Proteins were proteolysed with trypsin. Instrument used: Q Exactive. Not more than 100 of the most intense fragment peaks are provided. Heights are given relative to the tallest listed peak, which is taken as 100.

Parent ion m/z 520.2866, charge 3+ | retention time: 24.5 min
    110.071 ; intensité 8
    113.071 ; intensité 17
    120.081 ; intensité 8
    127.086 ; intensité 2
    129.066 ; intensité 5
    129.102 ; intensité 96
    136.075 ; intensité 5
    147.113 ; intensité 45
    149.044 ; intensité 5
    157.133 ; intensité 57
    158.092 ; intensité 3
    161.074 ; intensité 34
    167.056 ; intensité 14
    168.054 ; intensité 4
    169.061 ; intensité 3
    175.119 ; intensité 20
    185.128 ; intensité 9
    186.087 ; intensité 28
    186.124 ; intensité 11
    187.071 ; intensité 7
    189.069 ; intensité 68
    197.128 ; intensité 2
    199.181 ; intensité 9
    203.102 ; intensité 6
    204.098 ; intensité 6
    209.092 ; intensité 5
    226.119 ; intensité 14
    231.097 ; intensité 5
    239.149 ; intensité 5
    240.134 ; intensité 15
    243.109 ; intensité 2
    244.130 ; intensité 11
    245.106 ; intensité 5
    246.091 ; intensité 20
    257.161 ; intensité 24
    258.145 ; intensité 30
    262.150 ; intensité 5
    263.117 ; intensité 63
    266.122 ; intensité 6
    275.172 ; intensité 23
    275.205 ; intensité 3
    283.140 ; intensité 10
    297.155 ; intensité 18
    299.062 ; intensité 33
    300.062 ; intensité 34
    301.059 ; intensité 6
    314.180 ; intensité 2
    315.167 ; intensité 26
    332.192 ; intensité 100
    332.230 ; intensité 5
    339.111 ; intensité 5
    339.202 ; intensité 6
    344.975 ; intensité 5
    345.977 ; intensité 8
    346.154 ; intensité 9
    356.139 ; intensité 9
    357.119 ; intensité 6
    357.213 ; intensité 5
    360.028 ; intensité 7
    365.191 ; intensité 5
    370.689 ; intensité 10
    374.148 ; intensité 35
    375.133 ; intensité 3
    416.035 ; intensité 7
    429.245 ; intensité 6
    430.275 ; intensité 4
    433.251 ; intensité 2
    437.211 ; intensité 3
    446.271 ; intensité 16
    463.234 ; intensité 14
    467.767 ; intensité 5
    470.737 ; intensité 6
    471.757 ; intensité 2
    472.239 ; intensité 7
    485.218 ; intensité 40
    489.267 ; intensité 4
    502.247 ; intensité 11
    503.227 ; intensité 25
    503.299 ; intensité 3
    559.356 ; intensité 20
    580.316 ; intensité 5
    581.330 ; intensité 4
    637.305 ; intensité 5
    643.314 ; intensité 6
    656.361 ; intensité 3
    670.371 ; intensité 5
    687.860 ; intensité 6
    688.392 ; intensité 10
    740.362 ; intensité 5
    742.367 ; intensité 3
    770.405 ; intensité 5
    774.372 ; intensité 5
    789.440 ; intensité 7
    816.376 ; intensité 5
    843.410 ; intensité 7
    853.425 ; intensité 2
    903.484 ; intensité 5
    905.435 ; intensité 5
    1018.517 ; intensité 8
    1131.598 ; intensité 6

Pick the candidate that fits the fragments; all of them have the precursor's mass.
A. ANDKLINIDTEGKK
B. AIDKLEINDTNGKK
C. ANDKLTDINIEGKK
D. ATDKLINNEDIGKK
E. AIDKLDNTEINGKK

Option E.

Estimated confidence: almost certain
Fragment assignments: [(147.113, "y1"), (275.205, "y2"), (332.230, "y3"), (446.271, "y4"), (559.356, "y5"), (688.392, "y6"), (789.440, "y7"), (903.484, "y8"), (1018.517, "y9"), (1131.598, "y10"), (687.860, "y12(2+)"), (185.128, "b2"), (656.361, "b6"), (770.405, "b7"), (129.102, "y1-18"), (429.245, "y4-17"), (157.133, "a2")]